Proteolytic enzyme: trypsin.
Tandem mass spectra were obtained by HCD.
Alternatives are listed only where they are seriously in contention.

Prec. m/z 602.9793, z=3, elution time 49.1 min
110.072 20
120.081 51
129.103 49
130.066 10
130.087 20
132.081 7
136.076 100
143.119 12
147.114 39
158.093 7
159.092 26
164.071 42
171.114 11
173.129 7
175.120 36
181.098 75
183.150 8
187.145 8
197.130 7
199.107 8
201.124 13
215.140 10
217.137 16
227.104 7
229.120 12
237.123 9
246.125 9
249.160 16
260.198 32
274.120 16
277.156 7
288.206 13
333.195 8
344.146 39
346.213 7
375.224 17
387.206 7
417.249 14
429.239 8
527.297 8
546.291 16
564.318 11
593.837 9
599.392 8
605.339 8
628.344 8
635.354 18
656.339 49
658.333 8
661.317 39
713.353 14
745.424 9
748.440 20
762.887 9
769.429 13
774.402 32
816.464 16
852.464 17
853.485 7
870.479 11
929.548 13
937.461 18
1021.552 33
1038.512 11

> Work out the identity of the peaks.
136.076: immonium Y, 158.093: y1-NH3, 175.120: y1, 288.206: y2, 417.249: y3, 527.297: b5, 546.291: y4, 628.344: a6, 656.339: b6, 661.317: y5, 769.429: b7, 774.402: y6, 852.464: b8-H2O, 870.479: b8, 937.461: y7, 1038.512: y8

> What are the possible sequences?
ARGELEITYLDEELR
Posterior probability: 99%

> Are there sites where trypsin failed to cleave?
It contains 1, located after R2.

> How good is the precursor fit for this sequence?
Compared with the calculated m/z (602.9793), the error amounts to +0.1 ppm.